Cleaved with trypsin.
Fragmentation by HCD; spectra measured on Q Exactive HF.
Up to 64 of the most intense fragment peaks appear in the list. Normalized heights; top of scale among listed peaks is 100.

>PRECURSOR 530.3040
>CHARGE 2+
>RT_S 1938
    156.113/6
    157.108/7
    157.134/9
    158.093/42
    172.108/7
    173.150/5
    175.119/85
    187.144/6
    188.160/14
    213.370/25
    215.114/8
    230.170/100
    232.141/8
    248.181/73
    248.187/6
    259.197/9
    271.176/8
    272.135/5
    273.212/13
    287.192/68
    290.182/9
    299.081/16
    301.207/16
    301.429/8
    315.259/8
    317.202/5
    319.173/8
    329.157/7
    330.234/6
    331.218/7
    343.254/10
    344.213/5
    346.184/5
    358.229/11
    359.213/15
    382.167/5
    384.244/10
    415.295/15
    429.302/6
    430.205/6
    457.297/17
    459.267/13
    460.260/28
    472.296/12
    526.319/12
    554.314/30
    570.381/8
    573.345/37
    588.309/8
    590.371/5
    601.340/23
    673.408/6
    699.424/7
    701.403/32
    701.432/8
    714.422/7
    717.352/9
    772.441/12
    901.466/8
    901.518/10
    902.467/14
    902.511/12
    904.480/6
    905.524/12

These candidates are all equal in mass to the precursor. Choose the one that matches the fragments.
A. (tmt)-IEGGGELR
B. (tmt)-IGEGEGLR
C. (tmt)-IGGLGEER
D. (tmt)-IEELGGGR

D, which is (tmt)-IEELGGGR. The number of matched b and y ions is 5 for A, 3 for B, 5 for C and 10 for D.

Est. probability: 99%
Ion assignments:
230.170 whole tag
175.119 y1
158.093 y1-NH3
573.345 a3
601.340 b3
459.267 y5
472.296 b2
343.254 b1
717.352 y7
232.141 y2
315.259 a1
588.309 y6
215.114 y2-NH3
329.157 y4-NH3
714.422 b4
157.108 y1-H2O
272.135 y3-NH3
346.184 y4